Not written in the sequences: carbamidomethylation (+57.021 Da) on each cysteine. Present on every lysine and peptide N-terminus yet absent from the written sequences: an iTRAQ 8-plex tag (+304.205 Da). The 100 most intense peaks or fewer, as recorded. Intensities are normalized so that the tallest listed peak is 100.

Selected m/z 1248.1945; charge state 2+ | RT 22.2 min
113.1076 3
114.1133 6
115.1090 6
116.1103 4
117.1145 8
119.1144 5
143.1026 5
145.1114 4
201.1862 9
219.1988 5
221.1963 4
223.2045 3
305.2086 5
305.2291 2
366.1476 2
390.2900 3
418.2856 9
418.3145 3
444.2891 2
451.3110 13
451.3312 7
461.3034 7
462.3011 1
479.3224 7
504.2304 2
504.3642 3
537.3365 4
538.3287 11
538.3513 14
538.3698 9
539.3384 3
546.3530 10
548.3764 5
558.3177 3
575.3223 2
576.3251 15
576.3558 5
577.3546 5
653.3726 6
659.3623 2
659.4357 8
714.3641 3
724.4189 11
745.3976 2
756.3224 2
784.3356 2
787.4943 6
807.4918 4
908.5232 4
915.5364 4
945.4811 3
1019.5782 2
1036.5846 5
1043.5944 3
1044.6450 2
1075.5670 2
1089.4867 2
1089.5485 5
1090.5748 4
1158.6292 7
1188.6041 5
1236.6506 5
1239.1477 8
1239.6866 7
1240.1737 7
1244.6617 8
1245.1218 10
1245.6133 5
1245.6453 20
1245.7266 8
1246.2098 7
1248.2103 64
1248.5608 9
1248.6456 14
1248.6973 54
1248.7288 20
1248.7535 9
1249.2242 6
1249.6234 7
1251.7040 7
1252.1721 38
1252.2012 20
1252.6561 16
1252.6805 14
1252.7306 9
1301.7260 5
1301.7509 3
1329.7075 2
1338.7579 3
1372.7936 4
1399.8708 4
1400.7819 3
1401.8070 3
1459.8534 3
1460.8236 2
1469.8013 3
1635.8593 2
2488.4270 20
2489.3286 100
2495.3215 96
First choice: LQIQQQDSTIQTLQDK
ID confidence: 99%
Modifications: only the fixed ones
Elemental formula: C93[13C]14H183N29[15N]2O36
Calculated mass: 2494.3852 Da
Bond coverage: 12 of 15
Observed mass: 2494.374 Da
Order not shown by the fragments: T9-I10, L13-D15
Annotated peaks: 451.3110 = y1, 807.4918 = y4, 908.5232 = y5, 1036.5846 = y6, 418.2856 = b1, 546.3530 = b2, 659.4357 = b3, 787.4943 = b4, 915.5364 = b5, 1043.5944 = b6, 1158.6292 = b7, 1245.6453 = b8, 1019.5782 = y6-17, 1329.7075 = b9-17, 390.2900 = a1, 1239.1477 = p-18(2+), 1239.6866 = p-17(2+), 305.2086 = intact tag, 113.1076 = tag reporter, 114.1133 = tag reporter, 115.1090 = tag reporter, 116.1103 = tag reporter, 117.1145 = tag reporter, 119.1144 = tag reporter, 1240.1737 = p-17(2+) M+1

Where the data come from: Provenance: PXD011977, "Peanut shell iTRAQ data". The sample originates from Arachis hypogaea. The sample: run type: fraction series; material: shell; extract: high-pH reversed-phase peptide fraction; itraq channels: mixed treatment conditions. The protease here was trypsin. These spectra were measured on TripleTOF 5600.